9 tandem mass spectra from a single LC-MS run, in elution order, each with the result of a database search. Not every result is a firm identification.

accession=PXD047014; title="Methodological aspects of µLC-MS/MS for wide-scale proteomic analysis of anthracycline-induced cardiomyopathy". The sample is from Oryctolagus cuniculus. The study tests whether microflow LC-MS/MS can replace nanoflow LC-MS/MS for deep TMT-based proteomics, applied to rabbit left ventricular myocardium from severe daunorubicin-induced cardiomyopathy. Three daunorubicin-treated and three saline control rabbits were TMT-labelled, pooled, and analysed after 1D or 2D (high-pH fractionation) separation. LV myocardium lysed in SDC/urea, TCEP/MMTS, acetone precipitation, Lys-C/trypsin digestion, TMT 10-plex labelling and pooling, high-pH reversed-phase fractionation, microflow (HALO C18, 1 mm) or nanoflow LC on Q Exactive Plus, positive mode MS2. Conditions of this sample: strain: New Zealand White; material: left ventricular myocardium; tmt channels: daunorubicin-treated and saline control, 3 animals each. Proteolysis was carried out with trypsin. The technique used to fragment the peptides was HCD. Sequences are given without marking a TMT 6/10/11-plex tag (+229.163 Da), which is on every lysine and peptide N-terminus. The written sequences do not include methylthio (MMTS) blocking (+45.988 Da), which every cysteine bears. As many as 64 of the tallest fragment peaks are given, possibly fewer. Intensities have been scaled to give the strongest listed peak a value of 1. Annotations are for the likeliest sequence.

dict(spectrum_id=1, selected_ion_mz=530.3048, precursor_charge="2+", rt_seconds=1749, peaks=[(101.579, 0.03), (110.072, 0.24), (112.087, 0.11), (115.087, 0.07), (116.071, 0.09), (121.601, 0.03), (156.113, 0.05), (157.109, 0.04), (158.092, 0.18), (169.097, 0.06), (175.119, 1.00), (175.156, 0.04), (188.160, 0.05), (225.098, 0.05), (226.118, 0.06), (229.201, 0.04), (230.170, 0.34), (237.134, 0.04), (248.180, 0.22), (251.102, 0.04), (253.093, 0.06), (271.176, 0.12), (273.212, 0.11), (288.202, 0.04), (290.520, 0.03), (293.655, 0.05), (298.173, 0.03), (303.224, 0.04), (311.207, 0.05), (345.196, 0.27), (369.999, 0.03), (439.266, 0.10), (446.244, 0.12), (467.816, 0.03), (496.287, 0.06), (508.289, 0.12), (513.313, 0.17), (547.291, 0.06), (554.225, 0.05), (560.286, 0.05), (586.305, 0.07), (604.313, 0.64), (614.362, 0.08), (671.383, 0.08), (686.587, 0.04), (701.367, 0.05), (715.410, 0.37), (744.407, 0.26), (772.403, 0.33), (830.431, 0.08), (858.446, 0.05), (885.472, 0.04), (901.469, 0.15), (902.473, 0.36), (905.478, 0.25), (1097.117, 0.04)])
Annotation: immonium R-NH3 112.087; y1-H2O 157.109; y1-NH3 158.092; PA internal 169.097; y1 175.119; GPA internal 226.118; cleaved tag 230.170; y2-NH3 271.176; y2 288.202; b1 345.196; y4-NH3 439.266; b2 446.244; y5-NH3 496.287; y5 513.313; b3 547.291; b4-H2O 586.305; b4 604.313; y6 614.362; b5 701.367; y7 715.410; a6 744.407; b6 772.403
Candidates: {"DTTGPALR": "confident"}
Error: +2.6 ppm

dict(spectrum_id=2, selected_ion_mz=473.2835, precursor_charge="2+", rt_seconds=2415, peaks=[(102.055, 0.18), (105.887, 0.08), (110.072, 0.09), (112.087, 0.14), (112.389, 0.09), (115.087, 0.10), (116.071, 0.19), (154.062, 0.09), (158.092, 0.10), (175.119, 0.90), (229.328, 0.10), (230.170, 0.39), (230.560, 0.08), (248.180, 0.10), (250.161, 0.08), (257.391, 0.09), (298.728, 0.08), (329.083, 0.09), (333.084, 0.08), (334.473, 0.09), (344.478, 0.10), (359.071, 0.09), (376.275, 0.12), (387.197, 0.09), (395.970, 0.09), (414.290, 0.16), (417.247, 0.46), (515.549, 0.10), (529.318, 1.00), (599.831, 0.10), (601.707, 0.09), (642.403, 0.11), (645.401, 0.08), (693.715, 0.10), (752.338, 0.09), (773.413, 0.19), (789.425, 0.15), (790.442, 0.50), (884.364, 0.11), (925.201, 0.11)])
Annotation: none made
Candidates: no reliable match

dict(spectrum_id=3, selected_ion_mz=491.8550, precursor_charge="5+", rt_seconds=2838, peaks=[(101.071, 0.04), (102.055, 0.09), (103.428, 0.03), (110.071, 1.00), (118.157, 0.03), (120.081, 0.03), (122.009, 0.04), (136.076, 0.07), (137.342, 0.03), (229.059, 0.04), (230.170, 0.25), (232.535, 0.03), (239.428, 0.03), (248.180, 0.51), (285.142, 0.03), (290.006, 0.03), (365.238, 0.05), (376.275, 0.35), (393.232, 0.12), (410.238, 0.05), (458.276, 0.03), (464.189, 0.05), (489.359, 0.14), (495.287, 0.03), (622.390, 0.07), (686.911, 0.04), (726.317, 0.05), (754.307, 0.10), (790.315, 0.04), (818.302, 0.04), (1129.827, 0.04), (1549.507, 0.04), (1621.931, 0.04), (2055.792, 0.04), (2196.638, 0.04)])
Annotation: none made
Candidates: none found

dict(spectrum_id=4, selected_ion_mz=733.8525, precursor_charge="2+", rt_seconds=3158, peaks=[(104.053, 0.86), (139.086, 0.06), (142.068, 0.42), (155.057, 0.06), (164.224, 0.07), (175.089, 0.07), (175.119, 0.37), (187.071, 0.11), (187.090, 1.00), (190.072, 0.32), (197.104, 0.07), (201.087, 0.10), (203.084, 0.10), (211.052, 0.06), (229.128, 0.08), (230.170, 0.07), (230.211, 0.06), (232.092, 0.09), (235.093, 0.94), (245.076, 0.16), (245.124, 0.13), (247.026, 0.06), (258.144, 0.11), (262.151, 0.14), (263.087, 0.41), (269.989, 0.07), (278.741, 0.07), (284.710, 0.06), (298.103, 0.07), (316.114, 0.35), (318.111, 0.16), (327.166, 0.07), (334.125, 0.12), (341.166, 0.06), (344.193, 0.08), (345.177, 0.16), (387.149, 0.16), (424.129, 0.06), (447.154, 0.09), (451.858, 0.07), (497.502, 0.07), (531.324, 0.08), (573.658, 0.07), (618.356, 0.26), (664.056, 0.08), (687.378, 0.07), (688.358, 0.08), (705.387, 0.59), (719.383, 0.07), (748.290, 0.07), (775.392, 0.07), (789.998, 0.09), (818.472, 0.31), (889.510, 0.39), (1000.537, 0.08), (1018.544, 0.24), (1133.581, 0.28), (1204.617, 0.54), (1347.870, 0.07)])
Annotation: none made
Candidates: none found

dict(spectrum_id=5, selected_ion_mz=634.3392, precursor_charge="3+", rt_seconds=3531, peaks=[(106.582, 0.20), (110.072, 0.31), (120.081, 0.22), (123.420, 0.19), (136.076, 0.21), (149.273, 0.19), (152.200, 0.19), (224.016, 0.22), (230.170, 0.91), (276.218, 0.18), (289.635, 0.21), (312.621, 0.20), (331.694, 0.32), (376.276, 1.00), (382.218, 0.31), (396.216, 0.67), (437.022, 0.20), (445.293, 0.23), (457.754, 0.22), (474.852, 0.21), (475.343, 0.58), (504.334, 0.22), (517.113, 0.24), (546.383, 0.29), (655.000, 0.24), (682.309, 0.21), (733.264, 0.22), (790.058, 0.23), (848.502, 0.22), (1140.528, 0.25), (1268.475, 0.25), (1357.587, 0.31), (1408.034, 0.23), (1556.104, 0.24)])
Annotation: none made
Candidates: no peptide assigned

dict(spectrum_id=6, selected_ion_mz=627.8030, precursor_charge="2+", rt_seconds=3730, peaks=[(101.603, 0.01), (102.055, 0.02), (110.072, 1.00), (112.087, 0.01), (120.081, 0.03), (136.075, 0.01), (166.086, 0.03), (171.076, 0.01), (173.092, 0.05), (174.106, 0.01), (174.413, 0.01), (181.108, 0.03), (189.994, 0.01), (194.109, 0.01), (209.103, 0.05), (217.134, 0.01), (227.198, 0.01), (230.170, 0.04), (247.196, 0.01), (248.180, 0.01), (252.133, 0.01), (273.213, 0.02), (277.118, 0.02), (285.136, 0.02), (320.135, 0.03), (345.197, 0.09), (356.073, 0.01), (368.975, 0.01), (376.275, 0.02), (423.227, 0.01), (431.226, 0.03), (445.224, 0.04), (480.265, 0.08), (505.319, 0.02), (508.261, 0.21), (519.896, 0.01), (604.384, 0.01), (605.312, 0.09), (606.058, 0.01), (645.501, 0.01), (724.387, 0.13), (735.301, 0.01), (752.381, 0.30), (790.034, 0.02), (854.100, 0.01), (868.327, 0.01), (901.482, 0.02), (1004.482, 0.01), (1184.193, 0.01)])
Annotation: immonium E 102.055; immonium H 110.072; immonium F 120.081; immonium Y 136.075; y1 166.086; HA-CO internal 181.108; HA internal 209.103; cleaved tag 230.170; y2-H2O 277.118; FH internal 285.136; b1 345.197; b5++ 445.224; a2 480.265; b2 508.261; b3 605.312; a4 724.387; b4 752.381
Candidates: {"DYPFHAEF": "likely"}

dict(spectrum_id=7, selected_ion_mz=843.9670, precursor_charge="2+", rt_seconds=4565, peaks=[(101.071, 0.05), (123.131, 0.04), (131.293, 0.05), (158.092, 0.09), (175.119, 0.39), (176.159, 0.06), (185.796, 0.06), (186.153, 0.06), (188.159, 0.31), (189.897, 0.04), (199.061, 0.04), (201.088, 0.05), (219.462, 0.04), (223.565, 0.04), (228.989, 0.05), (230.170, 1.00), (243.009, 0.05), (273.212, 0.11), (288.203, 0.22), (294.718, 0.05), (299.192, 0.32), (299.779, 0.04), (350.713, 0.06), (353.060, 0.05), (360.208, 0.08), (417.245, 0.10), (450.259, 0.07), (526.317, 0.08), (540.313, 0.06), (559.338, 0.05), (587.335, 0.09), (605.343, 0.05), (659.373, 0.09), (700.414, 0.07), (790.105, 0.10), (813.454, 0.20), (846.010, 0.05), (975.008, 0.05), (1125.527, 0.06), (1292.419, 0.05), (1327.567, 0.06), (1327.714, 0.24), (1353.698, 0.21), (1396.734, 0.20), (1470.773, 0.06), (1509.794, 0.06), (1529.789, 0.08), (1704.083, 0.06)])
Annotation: none made
Candidates: no reliable match

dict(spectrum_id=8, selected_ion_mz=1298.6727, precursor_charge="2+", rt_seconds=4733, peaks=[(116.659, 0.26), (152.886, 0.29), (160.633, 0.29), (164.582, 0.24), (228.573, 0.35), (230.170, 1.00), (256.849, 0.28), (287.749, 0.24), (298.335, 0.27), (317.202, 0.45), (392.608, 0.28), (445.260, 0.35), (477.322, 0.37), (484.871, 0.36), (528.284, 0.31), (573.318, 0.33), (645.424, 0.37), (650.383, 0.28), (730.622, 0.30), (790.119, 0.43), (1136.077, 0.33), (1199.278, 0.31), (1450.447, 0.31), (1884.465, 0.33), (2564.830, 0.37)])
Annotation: cleaved tag 230.170; b1 317.202; b2 445.260; y2 477.322; b3 573.318
Candidates: {"SQQYEQAADAELAWVAETK": "unlikely"}

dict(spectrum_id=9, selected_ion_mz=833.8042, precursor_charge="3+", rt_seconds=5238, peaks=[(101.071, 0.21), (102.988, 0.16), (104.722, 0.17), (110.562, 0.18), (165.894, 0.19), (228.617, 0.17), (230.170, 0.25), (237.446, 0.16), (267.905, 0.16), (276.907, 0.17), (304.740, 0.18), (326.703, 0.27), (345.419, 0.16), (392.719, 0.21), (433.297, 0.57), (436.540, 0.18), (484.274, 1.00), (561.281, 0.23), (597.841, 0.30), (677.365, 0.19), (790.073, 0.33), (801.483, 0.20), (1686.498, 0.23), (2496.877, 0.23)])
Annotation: immonium Q 101.071; cleaved tag 230.170; b4++ 326.703; y2 433.297; b7++ 484.274; b9++ 597.841; y4 677.365
Candidates: {"THALLSDVQLLLGTMEDGK": "probable"}
Error: +3.5 ppm
Protein: Myosin XVIIIB (MYO18B, G1SRL9)
Protein's organism: Oryctolagus cuniculus